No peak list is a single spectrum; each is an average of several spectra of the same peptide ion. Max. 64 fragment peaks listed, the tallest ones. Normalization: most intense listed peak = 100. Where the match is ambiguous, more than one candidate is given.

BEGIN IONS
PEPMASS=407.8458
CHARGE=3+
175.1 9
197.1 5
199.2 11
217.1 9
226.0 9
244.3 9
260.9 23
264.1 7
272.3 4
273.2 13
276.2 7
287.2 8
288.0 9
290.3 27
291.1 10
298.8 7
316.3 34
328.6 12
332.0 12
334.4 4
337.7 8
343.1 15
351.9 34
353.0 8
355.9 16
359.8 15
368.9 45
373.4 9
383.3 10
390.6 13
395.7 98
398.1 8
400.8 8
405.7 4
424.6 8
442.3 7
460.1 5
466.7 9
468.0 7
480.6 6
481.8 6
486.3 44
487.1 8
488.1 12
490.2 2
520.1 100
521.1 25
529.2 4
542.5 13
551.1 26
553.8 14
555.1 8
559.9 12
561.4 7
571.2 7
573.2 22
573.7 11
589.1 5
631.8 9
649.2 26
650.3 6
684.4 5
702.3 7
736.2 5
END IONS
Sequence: DKEISEDDDR 99%
PTMs: none
Calculated monoisotopic mass: 1220.5157 Da
Species: Escherichia coli
What each peak is: y4 520.1 | y6^2 368.9 | b4 486.3 | b6^2 351.9 | y5-H2O^2 316.3 | y2 290.3 | y5 649.2 | y4 isotope 521.1 | b5 573.2 | y9^2 553.8 | y1 175.1 | b8^2 466.7 | b4 isotope 487.1 | b5^2 287.2 | b6 702.3 | y5 isotope 650.3 | y6 736.2 | b6-H2O 684.4

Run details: The material is from Escherichia coli. Peptides were fragmented with CID. Fragment tolerance: 0.5 m/z.